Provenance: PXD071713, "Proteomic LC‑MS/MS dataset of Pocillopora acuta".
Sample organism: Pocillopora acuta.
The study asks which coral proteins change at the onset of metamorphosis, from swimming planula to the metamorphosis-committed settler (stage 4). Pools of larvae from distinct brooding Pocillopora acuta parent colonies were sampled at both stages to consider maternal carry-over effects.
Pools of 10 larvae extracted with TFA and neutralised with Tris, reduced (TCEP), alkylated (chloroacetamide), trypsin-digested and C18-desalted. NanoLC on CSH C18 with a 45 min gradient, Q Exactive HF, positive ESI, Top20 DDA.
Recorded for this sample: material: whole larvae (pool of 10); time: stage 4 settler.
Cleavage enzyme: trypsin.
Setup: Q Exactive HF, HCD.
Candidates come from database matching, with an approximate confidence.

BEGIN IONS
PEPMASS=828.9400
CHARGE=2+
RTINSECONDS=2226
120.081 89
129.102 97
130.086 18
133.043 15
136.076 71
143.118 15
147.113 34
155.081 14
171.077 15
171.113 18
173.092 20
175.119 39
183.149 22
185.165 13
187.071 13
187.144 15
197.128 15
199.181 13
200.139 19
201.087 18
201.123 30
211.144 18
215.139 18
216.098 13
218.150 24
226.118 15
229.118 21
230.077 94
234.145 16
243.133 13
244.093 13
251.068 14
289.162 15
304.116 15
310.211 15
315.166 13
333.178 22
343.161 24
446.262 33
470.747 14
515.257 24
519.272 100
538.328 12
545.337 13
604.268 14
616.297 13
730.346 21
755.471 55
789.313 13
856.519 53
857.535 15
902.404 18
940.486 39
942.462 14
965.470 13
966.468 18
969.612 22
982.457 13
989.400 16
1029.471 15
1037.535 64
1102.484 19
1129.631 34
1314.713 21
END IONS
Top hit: DNLGQC(cam)ITPLVIDAK (confidence 90%)
Molecular formula: C71H121N19O24S; Monoisotopic mass: 1655.8553 Da; Error: +6.1 ppm; Observed mass: 1655.865 Da
Fragment assignments:
- y1-H2O, 129.102
- y1-NH3, 130.086
- immonium C(cam), 133.043
- y1, 147.113
- y2-H2O, 200.139
- y2-NH3, 201.123
- y2, 218.150
- b2, 230.077
- PLV internal, 310.211
- a3, 315.166
- y3, 333.178
- b3, 343.161
- y4, 446.262
- PLVID internal, 538.328
- y5, 545.337
- y7, 755.471
- y8, 856.519
- b8, 902.404
- y9, 969.612
- y10, 1129.631
- y12, 1314.713